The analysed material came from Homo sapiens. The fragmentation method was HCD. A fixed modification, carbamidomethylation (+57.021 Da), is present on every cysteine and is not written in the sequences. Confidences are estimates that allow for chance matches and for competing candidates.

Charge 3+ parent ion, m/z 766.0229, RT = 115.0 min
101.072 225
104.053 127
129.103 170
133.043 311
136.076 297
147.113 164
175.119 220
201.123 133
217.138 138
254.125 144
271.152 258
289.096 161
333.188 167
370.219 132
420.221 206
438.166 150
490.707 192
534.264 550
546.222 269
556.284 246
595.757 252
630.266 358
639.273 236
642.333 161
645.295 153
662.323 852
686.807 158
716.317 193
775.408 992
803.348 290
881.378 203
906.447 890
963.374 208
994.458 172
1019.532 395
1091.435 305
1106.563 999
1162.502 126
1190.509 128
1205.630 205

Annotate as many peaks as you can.
| m/z | ion |
|---|---|
| 175.119 | y1 |
| 333.188 | y3 |
| 420.221 | y4 |
| 534.264 | y5 |
| 662.323 | y6 |
| 775.408 | y7 |
| 906.447 | y8 |
| 1019.532 | y9 |
| 1106.563 | y10 |
| 1205.630 | y11 |
| 271.152 | b2 |
| 370.219 | b3 |
| 556.284 | b5 |
| 716.317 | b6 |
| 803.348 | b7 |
| 963.374 | b8 |
| 1091.435 | b9 |
| 546.222 | b9^2 |
| 1190.509 | b10 |
| 595.757 | b10^2 |
| 639.273 | b11^2 |
| 645.295 | y6-17 |
| 254.125 | b2-17 |
| 630.266 | b11-18^2 |
| 686.807 | b12-18^2 |
| 201.123 | internal SL |
| 289.096 | internal CQ |
| 101.072 | immonium Q |
| 104.053 | immonium M |
| 133.043 | immonium C(cam) |

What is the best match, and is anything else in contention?
* NRVGECSCQVSLMLQNSSAR: 99%

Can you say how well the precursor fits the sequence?
The error is -2.2 ppm relative to the theoretical m/z of 766.0245.